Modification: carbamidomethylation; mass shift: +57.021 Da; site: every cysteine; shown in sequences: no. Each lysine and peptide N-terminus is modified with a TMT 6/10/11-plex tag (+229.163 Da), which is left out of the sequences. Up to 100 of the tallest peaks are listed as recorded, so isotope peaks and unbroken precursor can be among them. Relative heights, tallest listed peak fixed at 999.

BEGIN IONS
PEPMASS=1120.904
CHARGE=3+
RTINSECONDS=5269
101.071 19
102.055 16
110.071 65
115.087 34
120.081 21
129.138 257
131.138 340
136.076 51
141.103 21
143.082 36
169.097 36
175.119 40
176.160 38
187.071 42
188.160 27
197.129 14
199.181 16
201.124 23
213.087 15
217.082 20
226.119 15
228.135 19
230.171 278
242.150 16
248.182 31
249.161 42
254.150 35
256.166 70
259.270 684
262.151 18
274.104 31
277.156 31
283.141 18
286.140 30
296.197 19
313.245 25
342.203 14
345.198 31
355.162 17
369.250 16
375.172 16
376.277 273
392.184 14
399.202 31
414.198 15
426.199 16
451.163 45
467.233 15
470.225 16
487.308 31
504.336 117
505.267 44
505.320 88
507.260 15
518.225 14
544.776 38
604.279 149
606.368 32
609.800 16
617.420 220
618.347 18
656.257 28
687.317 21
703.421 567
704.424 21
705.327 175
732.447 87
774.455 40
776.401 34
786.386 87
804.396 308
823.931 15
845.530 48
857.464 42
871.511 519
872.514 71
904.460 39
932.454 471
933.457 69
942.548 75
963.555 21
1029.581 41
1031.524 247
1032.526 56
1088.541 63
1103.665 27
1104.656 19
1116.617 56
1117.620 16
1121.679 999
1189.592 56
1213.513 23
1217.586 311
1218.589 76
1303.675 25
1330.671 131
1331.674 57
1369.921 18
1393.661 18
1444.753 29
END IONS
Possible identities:
  DSGDTVQVGEIIGTISEGAGESSAPAPTEK: confident, 99%
Modifications: only the fixed ones; Formula: C136[13C]8H236N34[15N]2O55; Calculated monoisotopic mass: 3359.6986 Da; Intensity explained: 61%; Backbone bonds with an ion: 18 of 29; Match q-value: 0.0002; Protein: Dihydrolipoyllysine-residue succinyltransferase component of 2-oxoglutarate dehydrogenase complex (odhB, P16263); Organism: Bacillus subtilis; Order not shown by the fragments: S2-D4, I12-E21
Identified fragments: 101.071: imm(Q), 102.055: imm(E), 129.138: reporter ion, 131.138: reporter ion, 141.103: int. AP-CO, 169.097: int. AP, 187.071: int. GE, 201.124: int. TV, 217.082: int. DT, 228.135: int. VQ, 230.171: cleaved tag, 274.104: int. GDT, 286.140: int. VGE, 345.198: b(1), 376.277: y(1), 414.198: int. QVGE, 487.308: y(2)-H2O, 505.320: y(2), 604.279: b(4), 606.368: y(3), 687.317: b(5)-H2O, 703.421: y(4), 704.424: y(4) isotope, 705.327: b(5), 774.455: y(5), 776.401: a(6), 786.386: b(6)-H2O, 804.396: b(6), 871.511: y(6), 872.514: y(6) isotope, 904.460: a(7), 932.454: b(7), 933.457: b(7) isotope, 942.548: y(7), 1029.581: y(8), 1031.524: b(8), 1032.526: b(8) isotope, 1088.541: b(9), 1116.617: y(9), 1117.620: y(9) isotope, 1189.592: a(10), 1217.586: b(10), 1218.589: b(10) isotope, 1330.671: b(11), 1331.674: b(11) isotope

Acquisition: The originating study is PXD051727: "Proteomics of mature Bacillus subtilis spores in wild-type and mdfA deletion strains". Organism(s): Bacillus subtilis PY79. The sample: strain: PY79; material: mature spores; extract: high pH reversed-phase peptide fraction; fraction: 2. The protein sample was treated with trypsin for digestion. The instrument in this experiment was Orbitrap Fusion.